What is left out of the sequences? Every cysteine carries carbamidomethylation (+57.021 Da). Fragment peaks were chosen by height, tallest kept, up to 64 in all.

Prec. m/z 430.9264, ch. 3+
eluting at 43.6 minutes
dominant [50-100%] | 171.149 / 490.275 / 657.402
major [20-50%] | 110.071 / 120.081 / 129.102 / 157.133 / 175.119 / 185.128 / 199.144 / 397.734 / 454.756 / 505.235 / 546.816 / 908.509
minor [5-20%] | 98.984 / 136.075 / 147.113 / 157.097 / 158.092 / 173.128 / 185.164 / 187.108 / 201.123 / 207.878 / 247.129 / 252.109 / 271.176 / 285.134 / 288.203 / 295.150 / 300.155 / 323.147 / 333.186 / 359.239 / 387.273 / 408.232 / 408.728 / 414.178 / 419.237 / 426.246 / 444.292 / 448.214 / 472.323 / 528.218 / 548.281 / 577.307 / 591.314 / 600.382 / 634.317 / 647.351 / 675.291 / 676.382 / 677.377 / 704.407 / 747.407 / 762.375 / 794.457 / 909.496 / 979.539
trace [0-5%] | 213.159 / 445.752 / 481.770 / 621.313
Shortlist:
  VVIAGGHGQIALR: very high
PTMs: none | Elemental formula: C57H99N19O15 | Mass error: +0.4 ppm | Matched intensity: 62% | Cleavages seen: 11 of 12 | Protein's organism: Amycolatopsis mediterranei
Peak assignments: 110.071: Imm-H, 157.133: internal IA-28, 158.092: y1-17, 171.149: a2, 175.119: y1, 185.128: internal IA, 185.164: internal VI-28, 199.144: b2, 213.159: internal VI, 252.109: internal GGH, 271.176: y2-17, 288.203: y2, 323.147: internal HGQ, 359.239: y3, 397.734: y7^2, 426.246: y8^2, 454.756: y9^2, 472.323: y4, 490.275: y10^2, 546.816: y11^2, 600.382: y5, 657.402: y6, 794.457: y7, 908.509: y9, 979.539: y10

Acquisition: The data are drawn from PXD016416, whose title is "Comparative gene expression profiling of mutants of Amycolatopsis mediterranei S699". Organism: Amycolatopsis mediterranei S699. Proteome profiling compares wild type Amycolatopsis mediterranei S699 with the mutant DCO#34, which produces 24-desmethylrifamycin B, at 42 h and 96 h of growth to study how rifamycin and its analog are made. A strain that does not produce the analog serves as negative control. Sample conditions: material: cells. Protease for the digest: trypsin. The peptides were measured on Q Exactive.